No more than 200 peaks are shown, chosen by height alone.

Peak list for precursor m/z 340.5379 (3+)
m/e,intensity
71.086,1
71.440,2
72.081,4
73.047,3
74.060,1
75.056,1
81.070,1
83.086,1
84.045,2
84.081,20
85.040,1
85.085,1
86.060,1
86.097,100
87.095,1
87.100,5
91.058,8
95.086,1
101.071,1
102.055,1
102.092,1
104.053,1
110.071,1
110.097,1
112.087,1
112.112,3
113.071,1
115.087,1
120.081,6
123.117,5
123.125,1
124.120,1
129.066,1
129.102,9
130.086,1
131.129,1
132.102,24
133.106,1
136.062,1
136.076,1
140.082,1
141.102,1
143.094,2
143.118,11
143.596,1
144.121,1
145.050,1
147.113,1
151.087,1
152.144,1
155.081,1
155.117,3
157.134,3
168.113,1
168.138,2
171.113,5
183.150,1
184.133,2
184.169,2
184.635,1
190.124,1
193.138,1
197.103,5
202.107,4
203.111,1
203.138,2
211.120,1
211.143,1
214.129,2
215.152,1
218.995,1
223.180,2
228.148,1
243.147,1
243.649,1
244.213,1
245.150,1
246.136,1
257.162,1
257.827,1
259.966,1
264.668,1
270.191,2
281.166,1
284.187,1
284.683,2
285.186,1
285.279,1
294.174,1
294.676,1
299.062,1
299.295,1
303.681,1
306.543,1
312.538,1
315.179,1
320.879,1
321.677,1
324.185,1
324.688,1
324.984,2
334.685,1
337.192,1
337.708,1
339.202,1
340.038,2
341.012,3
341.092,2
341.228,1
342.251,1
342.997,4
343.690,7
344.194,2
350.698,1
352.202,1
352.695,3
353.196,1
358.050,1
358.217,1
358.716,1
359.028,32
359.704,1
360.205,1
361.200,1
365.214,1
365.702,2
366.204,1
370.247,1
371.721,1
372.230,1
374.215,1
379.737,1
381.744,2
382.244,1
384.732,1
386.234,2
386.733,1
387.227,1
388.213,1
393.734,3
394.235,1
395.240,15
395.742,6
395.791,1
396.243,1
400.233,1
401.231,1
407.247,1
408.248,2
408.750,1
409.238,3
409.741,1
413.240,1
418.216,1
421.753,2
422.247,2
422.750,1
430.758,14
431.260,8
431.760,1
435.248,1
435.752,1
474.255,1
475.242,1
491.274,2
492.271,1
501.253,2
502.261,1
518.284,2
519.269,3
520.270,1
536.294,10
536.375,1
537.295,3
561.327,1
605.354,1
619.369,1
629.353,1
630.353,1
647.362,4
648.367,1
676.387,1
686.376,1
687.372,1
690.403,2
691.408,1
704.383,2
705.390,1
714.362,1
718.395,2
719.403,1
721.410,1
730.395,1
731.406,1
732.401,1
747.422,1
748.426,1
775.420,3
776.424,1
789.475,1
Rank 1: GRFGTKGLAI
Probability: 99%
Precursor mass error: -0.5 ppm; Matched intensity: 46%; Precursor neutral mass: 1018.592 Da
Peaks accounted for: 132.102 -> y1 | 203.138 -> y2 | 214.129 -> b2 | 361.200 -> b3 | 418.216 -> b4 | 519.269 -> b5 | 647.362 -> b6 | 324.185 -> b6^2+ | 704.383 -> b7 | 352.695 -> b7^2+ | 409.238 -> b8^2+ | 197.103 -> b2-NH3 | 501.253 -> b5-H2O | 629.353 -> b6-H2O | 315.179 -> b6-H2O^2+ | 686.376 -> b7-H2O | 343.690 -> b7-H2O^2+ | 400.233 -> b8-H2O^2+ | 491.274 -> a5 | 619.369 -> a6 | 676.387 -> a7 | 143.118 -> int(GL-CO) | 171.113 -> int(GL) | 344.194 -> int(GTKG) | 370.247 -> int(KGLA) | 74.060 -> T immonium | 84.081 -> K-NH3 immonium | 86.097 -> L/I immonium | 112.087 -> R-NH3 immonium | 120.081 -> F immonium | 85.085 -> K-NH3 immonium M+1 | 87.100 -> L/I immonium M+1 | 133.106 -> y1 M+1 | 144.121 -> int(GL-CO) M+1 | 324.688 -> b6^2+ M+1 | 353.196 -> b7^2+ M+1 | 409.741 -> b8^2+ M+1 | 502.261 -> b5-H2O M+1 | 520.270 -> b5 M+1 | 630.353 -> b6-H2O M+1 | 648.367 -> b6 M+1 | 705.390 -> b7 M+1

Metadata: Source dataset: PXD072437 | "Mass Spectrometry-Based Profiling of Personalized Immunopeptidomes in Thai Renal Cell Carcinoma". The specimen is from Homo sapiens. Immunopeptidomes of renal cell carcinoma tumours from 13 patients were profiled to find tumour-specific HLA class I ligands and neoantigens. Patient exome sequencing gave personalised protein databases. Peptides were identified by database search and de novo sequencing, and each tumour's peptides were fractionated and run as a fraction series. Sample conditions: material: kidney tumour tissue; clinical group: renal cell carcinoma; extract: HLA class I immunopeptides (W6/32 immunoprecipitation); fraction: 3. No protease was used to prepare these peptides. MS/MS acquired on Q Exactive HF.